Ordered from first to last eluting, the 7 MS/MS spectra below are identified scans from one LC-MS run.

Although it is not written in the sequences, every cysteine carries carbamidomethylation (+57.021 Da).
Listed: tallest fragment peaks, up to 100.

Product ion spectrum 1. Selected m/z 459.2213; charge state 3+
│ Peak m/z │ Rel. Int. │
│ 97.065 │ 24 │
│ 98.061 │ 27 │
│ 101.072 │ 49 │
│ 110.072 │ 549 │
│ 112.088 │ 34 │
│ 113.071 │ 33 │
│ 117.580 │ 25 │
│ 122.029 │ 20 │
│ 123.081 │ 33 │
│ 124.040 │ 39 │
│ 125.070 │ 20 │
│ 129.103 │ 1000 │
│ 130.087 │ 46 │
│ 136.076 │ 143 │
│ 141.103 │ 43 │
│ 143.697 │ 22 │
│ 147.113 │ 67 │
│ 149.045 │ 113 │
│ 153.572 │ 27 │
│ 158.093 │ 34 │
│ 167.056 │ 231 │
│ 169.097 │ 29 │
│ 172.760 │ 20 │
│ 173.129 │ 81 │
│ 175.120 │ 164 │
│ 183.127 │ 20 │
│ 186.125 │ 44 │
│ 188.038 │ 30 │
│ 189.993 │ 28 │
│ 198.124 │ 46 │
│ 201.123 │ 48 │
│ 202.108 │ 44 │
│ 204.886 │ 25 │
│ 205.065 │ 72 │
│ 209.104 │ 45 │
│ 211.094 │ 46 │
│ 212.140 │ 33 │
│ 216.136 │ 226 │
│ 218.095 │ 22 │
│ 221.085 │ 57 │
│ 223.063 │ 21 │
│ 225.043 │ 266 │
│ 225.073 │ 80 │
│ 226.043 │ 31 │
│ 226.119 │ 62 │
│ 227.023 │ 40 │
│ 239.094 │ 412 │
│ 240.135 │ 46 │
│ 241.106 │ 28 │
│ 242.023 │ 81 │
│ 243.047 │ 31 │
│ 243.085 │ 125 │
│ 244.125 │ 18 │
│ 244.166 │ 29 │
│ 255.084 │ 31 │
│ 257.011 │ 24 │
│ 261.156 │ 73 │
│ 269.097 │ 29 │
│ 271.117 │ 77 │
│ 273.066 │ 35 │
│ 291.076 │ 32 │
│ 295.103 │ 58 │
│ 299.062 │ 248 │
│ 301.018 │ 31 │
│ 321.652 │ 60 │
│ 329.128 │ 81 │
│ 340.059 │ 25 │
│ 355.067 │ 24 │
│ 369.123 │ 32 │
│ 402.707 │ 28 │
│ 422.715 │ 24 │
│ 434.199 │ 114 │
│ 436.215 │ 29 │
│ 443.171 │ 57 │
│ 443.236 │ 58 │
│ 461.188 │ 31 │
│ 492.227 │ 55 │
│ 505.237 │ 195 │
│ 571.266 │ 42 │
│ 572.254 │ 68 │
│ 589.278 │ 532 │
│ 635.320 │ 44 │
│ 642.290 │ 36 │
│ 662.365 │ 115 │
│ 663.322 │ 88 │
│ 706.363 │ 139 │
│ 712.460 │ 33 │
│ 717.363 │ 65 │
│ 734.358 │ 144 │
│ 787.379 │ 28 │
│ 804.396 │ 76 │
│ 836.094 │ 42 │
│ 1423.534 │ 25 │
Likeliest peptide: RAGTGYGAHASGDR (prob. 90%)
Fragment ions: {"110.072": "H immonium", "589.278": "b6-NH3", "505.237": "y5", "175.120": "y1", "734.358": "b8", "136.076": "Y immonium", "706.363": "a8", "434.199": "y4", "663.322": "b7", "321.652": "y6^2+", "443.236": "b5", "642.290": "y6", "112.088": "R-NH3 immonium", "158.093": "y1-NH3", "436.215": "b9^2+"}

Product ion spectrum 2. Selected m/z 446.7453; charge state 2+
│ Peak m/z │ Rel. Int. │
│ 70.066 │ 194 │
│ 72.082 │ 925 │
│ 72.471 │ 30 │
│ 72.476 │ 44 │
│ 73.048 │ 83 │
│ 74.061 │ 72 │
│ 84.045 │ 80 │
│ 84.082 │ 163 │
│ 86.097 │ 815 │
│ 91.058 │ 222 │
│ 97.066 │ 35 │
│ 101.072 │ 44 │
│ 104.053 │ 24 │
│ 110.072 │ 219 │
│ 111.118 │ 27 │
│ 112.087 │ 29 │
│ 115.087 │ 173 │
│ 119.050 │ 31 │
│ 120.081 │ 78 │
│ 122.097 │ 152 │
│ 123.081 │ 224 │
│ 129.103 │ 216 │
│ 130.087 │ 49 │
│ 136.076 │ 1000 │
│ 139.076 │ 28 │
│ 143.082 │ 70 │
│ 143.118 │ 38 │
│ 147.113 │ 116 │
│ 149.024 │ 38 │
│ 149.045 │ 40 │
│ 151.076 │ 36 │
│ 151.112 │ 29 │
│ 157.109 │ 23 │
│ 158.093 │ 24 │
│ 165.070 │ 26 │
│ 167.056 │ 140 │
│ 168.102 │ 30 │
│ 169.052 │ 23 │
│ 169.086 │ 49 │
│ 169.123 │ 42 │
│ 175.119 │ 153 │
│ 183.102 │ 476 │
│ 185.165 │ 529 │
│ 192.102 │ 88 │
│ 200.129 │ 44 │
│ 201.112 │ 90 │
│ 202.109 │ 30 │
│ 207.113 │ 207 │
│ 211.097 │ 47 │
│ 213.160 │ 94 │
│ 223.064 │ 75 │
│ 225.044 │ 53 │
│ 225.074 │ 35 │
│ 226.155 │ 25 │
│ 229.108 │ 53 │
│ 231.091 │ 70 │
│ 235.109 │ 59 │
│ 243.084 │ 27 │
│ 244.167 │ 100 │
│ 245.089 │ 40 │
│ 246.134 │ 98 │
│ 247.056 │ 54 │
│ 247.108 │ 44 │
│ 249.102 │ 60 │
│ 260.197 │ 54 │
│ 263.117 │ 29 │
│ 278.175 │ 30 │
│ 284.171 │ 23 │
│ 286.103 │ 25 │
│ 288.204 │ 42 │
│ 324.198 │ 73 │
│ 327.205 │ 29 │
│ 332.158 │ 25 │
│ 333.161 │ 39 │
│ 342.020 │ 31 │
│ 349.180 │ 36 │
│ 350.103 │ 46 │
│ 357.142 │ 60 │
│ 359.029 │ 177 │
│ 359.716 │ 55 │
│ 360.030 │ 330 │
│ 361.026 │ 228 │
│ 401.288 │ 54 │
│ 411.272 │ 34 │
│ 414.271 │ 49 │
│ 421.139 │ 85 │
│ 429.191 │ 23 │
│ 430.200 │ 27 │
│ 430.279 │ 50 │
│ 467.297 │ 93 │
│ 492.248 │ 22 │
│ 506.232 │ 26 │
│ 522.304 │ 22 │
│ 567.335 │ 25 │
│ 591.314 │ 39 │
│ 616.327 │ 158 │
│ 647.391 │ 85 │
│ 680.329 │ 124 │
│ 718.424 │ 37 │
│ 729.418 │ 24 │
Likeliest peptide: VLSDM[Oxidation]AIK (prob. 90%)
Fragment ions: {"72.082": "V immonium", "86.097": "L/I immonium", "185.165": "a2", "129.103": "y1-H2O", "84.082": "K-NH3 immonium", "616.327": "y6-CH4SO", "680.329": "y6", "147.113": "y1", "213.160": "b2", "421.139": "int SDM[Oxidation]A", "260.197": "y2", "130.087": "y1-NH3", "414.271": "y4-CH4SO", "350.103": "int SDM[Oxidation]", "332.158": "y6-NH3^2+", "729.418": "y7-CH4SO", "104.053": "M immonium"}

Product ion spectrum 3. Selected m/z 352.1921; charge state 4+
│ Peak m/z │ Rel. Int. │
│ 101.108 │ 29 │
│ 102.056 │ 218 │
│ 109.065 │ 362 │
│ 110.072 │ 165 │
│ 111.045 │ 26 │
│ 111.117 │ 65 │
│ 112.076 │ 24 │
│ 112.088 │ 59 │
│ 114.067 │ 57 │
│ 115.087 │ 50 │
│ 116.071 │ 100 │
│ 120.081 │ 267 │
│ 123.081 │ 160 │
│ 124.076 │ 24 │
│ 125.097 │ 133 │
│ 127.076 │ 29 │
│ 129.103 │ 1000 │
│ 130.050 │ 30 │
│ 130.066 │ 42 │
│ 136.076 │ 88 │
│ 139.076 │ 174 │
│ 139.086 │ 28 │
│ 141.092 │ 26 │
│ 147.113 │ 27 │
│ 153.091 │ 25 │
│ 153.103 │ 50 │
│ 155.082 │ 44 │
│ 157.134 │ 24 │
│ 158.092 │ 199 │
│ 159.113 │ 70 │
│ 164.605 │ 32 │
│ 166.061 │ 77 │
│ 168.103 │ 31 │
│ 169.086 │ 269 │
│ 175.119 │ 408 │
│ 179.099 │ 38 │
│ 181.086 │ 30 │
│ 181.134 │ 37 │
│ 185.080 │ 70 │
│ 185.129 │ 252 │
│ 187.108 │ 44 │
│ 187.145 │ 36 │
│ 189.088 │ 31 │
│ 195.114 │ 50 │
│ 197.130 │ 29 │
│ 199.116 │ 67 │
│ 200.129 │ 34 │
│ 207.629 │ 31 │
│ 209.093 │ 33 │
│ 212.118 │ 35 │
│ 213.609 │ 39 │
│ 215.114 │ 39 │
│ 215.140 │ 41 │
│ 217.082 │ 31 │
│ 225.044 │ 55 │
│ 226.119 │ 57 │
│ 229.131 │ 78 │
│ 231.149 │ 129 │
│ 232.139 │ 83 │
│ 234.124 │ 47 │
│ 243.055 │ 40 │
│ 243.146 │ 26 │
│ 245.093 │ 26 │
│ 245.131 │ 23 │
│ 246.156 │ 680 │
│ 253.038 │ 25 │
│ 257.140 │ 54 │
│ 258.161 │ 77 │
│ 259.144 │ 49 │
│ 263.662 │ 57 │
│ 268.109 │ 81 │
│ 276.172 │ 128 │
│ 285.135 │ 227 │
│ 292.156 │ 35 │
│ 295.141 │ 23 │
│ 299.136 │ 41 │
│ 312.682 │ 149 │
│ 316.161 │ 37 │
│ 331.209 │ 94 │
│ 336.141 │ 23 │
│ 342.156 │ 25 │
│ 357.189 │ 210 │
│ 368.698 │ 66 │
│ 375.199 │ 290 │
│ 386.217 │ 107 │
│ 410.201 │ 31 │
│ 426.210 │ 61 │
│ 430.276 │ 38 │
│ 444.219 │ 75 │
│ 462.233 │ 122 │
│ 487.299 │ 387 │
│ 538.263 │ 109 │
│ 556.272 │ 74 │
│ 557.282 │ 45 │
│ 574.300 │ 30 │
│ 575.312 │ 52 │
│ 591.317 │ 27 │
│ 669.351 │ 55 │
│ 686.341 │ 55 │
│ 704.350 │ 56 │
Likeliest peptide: KFPSNKELSEAR (prob. 99%)
Fragment ions: {"246.156": "y2", "175.119": "y1", "375.199": "y3", "120.081": "F immonium", "102.056": "E immonium", "357.189": "y3-H2O", "158.092": "y1-NH3", "276.172": "b2", "462.233": "y4", "229.131": "y2-NH3", "258.161": "b2-H2O", "444.219": "y4-H2O", "556.272": "int PSNKE", "112.088": "R-NH3 immonium", "575.312": "y5", "259.144": "b2-NH3", "299.136": "int PSN", "179.099": "y3-H2O^2+", "574.300": "b5", "101.108": "a1"}

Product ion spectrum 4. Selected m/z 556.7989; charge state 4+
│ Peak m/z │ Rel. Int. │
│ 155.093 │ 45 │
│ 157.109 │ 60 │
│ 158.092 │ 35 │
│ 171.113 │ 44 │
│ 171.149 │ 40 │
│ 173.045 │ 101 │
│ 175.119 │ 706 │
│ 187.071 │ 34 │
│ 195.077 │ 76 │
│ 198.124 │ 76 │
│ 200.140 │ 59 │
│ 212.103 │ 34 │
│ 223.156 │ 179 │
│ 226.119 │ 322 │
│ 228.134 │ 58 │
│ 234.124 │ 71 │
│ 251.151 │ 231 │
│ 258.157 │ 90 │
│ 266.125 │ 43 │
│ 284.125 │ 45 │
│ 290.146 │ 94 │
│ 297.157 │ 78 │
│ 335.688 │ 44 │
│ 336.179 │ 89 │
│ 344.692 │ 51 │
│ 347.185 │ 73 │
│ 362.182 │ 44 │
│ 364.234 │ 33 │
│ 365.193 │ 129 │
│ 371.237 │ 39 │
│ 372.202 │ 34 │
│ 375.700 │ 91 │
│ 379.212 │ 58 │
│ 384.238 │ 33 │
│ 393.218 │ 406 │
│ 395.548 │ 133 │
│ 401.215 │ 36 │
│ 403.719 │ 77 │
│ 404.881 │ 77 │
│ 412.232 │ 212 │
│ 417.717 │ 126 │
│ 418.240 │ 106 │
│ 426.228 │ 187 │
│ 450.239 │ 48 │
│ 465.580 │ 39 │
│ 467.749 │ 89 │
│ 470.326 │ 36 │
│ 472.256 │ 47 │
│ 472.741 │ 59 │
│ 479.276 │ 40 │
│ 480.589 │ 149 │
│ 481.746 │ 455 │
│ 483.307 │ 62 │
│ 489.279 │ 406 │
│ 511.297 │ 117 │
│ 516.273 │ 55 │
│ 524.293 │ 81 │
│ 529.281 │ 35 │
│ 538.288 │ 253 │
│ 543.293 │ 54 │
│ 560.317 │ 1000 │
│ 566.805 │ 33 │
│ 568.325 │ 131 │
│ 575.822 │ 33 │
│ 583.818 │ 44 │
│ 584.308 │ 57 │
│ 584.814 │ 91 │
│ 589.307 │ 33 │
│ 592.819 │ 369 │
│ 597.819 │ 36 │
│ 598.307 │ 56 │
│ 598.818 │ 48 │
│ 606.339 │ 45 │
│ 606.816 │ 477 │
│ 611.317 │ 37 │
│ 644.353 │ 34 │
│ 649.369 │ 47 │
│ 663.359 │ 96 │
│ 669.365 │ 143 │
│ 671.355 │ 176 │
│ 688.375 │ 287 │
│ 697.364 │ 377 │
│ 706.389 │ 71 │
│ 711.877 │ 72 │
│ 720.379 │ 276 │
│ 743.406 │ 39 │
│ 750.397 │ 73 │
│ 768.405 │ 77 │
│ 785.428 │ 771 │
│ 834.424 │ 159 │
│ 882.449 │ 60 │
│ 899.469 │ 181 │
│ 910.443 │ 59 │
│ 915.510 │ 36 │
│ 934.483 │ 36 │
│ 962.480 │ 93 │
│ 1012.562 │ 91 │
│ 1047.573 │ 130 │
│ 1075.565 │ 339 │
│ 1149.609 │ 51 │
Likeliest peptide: RTPGVGEHQLHINPQAAKDR (prob. 99%)
Fragment ions: {"560.317": "y5", "785.428": "y7", "175.119": "y1", "606.816": "b11^2+", "481.746": "b9^2+", "489.279": "y4", "393.218": "y7^2+", "697.364": "b7", "1075.565": "b10", "226.119": "int PQ", "688.375": "y6", "720.379": "b13^2+", "538.288": "b10^2+", "251.151": "int LH", "412.232": "b4", "899.469": "y8", "223.156": "int LH-CO", "671.355": "y6-NH3", "834.424": "b8", "480.589": "b13^3+", "669.365": "a7", "568.325": "b6", "1047.573": "a10", "365.193": "int HIN", "417.717": "b8^2+", "511.297": "b5", "418.240": "y3", "663.359": "b12^2+", "290.146": "y2", "962.480": "b9", "1012.562": "y9", "258.157": "b2", "336.179": "y6-NH3^2+", "297.157": "int PQA", "768.405": "y7-NH3", "404.881": "b11^3+", "198.124": "int PQ-CO", "483.307": "a5", "882.449": "y8-NH3", "157.109": "y1-H2O", "200.140": "int AK", "472.741": "b9-H2O^2+", "379.212": "int HQL", "228.134": "int IN", "598.307": "b11-NH3^2+", "543.293": "y5-NH3", "1149.609": "y10", "344.692": "y6^2+", "450.239": "y8^2+", "472.256": "y4-NH3", "335.688": "y6-H2O^2+", "266.125": "int HQ", "611.317": "int PQAAKD", "934.483": "a9", "401.215": "y3-NH3", "529.281": "b10-H2O^2+", "158.092": "y1-NH3", "187.071": "int GE", "212.103": "int NP", "364.234": "int LHI", "384.238": "a4"}

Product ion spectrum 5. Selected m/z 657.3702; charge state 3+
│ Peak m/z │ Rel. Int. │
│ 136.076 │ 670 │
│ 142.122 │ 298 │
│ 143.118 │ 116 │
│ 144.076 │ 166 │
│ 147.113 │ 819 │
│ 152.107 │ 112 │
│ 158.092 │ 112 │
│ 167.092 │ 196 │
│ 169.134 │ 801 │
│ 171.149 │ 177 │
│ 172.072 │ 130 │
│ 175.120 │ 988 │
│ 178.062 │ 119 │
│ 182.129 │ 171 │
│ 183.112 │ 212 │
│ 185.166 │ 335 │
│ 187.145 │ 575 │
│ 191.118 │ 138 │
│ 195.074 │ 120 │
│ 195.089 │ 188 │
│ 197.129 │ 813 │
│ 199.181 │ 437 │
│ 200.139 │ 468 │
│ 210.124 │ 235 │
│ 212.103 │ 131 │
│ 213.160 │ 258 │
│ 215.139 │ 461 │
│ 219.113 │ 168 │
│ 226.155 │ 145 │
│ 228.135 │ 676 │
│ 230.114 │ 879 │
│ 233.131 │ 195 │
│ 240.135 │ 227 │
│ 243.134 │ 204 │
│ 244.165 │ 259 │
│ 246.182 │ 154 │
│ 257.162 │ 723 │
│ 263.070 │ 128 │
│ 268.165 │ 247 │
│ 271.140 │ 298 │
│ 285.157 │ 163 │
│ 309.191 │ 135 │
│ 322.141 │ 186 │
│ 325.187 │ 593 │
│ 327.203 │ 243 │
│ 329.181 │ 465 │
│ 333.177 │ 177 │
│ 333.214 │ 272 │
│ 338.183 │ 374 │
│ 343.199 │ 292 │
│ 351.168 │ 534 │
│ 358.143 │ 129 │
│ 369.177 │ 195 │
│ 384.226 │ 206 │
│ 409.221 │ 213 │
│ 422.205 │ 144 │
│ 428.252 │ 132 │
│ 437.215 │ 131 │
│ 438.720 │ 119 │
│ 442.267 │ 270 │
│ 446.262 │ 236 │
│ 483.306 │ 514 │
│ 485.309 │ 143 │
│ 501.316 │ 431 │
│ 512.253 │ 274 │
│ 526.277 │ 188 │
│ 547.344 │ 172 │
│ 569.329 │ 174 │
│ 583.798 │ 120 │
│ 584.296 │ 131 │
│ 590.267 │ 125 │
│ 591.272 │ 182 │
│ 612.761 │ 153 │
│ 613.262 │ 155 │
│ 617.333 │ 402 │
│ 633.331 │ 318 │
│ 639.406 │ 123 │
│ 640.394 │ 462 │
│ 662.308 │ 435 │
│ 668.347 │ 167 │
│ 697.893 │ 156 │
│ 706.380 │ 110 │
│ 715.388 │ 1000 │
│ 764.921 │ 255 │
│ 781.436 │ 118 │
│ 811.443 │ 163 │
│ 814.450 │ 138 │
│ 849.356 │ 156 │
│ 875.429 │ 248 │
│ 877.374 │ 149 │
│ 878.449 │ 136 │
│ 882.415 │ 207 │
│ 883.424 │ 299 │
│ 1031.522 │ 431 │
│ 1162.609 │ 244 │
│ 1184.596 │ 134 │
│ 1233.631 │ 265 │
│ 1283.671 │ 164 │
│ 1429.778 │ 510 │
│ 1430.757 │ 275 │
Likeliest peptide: ITQVVPVASQERDTLSVK (prob. 99%)
Fragment ions: {"715.388": "y13^2+", "147.113": "y1", "197.129": "b2-H2O", "325.187": "b3-H2O", "187.145": "a2", "1429.778": "y13", "329.181": "int TQV", "215.139": "b2", "617.333": "y11^2+", "343.199": "b3", "333.214": "y3", "442.267": "b4", "764.921": "y14^2+", "268.165": "int PVA", "1162.609": "y10", "327.203": "int QVV", "547.344": "y5", "246.182": "y2", "814.450": "y15^2+", "428.252": "int TQVV", "706.380": "y13-H2O^2+"}

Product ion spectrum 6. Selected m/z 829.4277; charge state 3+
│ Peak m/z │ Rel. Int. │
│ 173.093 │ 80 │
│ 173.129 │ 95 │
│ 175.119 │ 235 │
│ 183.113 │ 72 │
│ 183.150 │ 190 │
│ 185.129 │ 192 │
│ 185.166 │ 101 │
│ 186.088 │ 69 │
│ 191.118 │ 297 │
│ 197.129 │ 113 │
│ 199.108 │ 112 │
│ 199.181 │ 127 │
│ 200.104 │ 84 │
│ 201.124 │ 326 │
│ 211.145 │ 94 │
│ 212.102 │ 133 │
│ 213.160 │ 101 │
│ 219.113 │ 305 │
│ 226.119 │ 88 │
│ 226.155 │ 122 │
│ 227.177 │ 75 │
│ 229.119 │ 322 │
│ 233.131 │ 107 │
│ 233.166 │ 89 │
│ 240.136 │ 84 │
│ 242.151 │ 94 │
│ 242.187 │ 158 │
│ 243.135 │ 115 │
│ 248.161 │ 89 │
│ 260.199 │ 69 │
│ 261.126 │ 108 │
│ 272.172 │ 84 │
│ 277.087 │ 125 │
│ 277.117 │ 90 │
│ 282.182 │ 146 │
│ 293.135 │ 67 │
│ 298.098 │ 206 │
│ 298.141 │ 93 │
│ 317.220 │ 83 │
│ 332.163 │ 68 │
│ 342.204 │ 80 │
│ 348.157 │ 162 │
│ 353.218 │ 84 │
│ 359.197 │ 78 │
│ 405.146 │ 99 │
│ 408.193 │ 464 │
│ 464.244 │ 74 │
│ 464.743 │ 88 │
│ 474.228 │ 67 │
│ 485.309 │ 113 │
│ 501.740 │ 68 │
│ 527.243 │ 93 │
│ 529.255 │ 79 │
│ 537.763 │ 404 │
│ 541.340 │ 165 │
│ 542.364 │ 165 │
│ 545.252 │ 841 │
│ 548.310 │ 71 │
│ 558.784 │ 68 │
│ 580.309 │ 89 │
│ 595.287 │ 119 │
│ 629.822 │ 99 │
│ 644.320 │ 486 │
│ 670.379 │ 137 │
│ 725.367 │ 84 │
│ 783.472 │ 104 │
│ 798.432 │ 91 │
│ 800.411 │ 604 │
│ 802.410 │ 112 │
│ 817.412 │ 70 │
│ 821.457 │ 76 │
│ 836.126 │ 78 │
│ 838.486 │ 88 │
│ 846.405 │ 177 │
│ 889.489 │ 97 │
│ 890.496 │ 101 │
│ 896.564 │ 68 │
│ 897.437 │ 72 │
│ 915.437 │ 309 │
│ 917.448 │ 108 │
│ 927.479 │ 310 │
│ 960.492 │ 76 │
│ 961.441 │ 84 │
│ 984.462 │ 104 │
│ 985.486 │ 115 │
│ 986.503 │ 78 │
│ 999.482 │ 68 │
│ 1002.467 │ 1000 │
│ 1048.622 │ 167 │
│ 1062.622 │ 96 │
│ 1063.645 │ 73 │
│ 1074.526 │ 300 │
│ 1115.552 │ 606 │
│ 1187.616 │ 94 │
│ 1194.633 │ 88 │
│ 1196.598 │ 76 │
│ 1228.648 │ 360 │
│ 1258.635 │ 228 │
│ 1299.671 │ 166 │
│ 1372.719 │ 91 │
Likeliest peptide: LDLKAEQEM[Oxidation]LALLSDGVVHCTK (prob. 99%)
Fragment ions: {"1002.467": "y9", "545.252": "y4", "1115.552": "y10", "800.411": "y7", "644.320": "y5", "408.193": "y3", "537.763": "b9^2+", "1228.648": "y11", "201.124": "a2", "229.119": "b2", "927.479": "b8", "915.437": "y8", "1074.526": "b9", "1258.635": "b11", "298.098": "int HC", "185.129": "int LA", "1299.671": "y12", "541.340": "b5", "242.187": "int LK", "670.379": "b6", "199.181": "int LL-CO", "277.087": "int EM[Oxidation]", "261.126": "int M[Oxidation]L", "233.131": "int M[Oxidation]L-CO", "984.462": "y9-H2O", "629.822": "b11^2+", "405.146": "int QEM[Oxidation]", "527.243": "y4-H2O", "798.432": "b7", "248.161": "y2", "1194.633": "b11-CH4SO", "342.204": "b3", "227.177": "int LL", "464.244": "b8^2+", "332.163": "int M[Oxidation]LA", "501.740": "y9^2+"}

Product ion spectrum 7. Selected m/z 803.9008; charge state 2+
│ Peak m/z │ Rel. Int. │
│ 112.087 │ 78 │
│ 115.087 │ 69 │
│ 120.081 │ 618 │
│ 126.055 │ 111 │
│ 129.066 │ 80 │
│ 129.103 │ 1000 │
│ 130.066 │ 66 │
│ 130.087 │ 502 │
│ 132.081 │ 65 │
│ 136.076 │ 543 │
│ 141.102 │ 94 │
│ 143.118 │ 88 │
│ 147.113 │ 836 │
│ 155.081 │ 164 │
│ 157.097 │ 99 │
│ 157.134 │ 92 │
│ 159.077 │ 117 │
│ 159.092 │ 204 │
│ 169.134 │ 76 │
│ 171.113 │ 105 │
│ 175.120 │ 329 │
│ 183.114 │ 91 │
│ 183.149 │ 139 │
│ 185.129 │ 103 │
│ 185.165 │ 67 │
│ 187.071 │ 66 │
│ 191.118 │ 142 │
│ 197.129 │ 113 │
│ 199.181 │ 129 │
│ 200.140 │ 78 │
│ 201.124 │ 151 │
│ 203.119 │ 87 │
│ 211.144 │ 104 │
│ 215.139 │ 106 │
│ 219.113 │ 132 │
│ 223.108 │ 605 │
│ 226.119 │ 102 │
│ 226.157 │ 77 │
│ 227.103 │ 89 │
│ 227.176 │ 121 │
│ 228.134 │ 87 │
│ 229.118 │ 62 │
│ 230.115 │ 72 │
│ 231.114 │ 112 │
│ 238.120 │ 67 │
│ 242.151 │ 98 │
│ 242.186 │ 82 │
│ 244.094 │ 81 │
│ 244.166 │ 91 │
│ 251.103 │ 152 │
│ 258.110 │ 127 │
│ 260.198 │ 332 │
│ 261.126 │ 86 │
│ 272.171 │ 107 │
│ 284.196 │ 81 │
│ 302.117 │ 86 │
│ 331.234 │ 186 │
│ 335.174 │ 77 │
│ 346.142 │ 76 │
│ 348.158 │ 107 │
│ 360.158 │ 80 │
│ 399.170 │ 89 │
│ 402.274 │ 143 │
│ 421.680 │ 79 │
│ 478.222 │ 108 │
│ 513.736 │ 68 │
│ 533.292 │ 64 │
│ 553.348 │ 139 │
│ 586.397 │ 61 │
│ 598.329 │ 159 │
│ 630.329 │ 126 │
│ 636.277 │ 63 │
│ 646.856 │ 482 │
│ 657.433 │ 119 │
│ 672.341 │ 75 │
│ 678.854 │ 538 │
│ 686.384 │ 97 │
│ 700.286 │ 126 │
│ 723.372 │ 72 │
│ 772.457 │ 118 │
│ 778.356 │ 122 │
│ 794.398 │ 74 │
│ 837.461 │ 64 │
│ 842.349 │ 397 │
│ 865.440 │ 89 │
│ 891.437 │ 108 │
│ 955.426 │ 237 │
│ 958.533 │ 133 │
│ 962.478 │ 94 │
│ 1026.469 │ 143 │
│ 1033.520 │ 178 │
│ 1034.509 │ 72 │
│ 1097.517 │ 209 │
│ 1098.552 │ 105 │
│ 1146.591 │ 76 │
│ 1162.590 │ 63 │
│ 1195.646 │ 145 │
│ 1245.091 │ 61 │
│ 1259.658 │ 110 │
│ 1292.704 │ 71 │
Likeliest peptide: SYPPGM[Oxidation]WDAALAALK (prob. 99%)
Fragment ions: {"129.103": "y1-H2O", "147.113": "y1", "223.108": "a2", "136.076": "Y immonium", "678.854": "y13^2+", "130.087": "y1-NH3", "646.856": "y13-CH4SO^2+", "260.198": "y2", "159.092": "W immonium", "331.234": "y3", "598.329": "y12-CH4SO^2+", "251.103": "b2", "1195.646": "y12-CH4SO", "402.274": "y4", "958.533": "y9", "258.110": "int DAA", "630.329": "y12^2+", "657.433": "y7", "772.457": "y8", "1259.658": "y12", "348.158": "b3", "399.170": "int PPGM[Oxidation]", "302.117": "int PGM[Oxidation]", "242.186": "y2-H2O", "1292.704": "y13-CH4SO", "1162.590": "y11", "586.397": "y6"}

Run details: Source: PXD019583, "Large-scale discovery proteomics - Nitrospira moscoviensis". The sample under study is from Nitrospira moscoviensis. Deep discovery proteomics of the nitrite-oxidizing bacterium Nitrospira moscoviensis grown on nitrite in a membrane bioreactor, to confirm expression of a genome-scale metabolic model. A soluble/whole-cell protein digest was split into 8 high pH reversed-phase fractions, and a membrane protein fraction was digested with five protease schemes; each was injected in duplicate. Recorded for this sample: strain: M-1; genome: NZ_CP011801.1; material: cells; medium: NOB mineral salts medium with nitrite; setting: membrane bioreactor, steady state; extract: membrane protein fraction (DDM solubilised). Protease used: trypsin. Source instrument: Q Exactive.